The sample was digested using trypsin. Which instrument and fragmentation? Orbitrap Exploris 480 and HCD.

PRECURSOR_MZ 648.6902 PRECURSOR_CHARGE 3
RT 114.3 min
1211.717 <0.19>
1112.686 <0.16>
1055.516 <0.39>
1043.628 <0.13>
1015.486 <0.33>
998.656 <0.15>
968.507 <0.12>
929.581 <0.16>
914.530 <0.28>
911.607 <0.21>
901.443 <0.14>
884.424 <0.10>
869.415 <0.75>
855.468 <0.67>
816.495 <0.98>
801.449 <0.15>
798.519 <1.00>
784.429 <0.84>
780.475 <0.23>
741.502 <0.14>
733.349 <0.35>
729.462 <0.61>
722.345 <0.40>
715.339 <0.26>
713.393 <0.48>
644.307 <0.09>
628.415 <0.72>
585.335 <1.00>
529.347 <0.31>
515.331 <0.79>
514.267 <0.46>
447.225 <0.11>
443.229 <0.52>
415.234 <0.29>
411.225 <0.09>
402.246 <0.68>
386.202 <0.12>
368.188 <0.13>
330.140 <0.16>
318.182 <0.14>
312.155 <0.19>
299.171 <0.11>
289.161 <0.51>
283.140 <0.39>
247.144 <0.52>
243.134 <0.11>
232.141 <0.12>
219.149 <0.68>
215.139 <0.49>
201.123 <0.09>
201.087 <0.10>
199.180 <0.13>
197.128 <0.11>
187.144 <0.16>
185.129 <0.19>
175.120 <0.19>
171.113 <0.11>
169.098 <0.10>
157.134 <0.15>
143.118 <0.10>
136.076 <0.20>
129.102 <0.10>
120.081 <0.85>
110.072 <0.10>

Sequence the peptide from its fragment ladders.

For the precursor at m/z 648.6902 in charge state 3+, the neutral mass is 1943.049 Da.

Take water plus a proton (19.018) as the start and read the y series from the C-terminus:
y1 175.120: +156.102 = R
y2 232.141: +57.021 = G
y3 289.161: +57.020 = G
y4 402.246: +113.085 = L/I
y5 515.331: +113.085 = L/I
y6 628.415: +113.084 = L/I
y7 729.462: +101.047 = T
y8 816.495: +87.033 = S
y9 929.581: +113.086 = L/I
y10 1043.628: +114.047 = N
y12 1211.717: +168.089 = maybe A + P; order not shown
Subtract the last y ion from the whole peptide (MH+): 732.34 = an open gap

b series, read from the N-terminus, starting from a proton (1.007):
b2 247.144: +246.137 = maybe F + V; order not shown
b3 318.182: +71.038 = A
b4 447.225: +129.043 = E
b ion 733.349: +286.124 = an open gap
b ion 901.443: +168.094 = maybe A + P; order not shown
b ion 1015.486: +114.043 = N

Sequence with mass gaps: <gap 246.137>AE<gap 286.124><gap 168.094>NLSTLLLGGR. L is written for L/I.

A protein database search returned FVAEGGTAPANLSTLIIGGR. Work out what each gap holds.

- FV: calculated 246.137, observed 246.137
- GGTA: calculated 286.128, observed 286.124
- PA: calculated 168.090, observed 168.094
Peptide mass: 1943.048 Da (calculated).

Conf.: high, 99%
Peak assignments: y1 at 175.120 | y2 at 232.141 | y3 at 289.161 | y4 at 402.246 | y5 at 515.331 | y6 at 628.415 | y7 at 729.462 | y8 at 816.495 | y9 at 929.581 | y10 at 1043.628 | y12 at 1211.717 | b2 at 247.144 | b3 at 318.182 | b4 at 447.225 | b8 at 733.349 | b10 at 901.443 | b11 at 1015.486 | b7-H2O at 644.307 | b8-H2O at 715.339 | a2 at 219.149 | internal VA-CO at 143.118 | internal AP at 169.098 | internal VA at 171.113 | internal TL-CO at 187.144 | internal TL-H2O at 197.128 | internal AE at 201.087 | internal LS at 201.123 | internal TL at 215.139 | internal PAN at 283.140 | immonium F at 120.081
Likely interfering peptide: IANSLGLVGALIR, 2+, precursor 648.90. Ions: b2 at 185.129 | b3 at 299.171 | b4 at 386.202 | y5 at 529.347 | y7 at 741.502 | y8 at 798.519 | y9 at 911.607 | y11 at 1112.686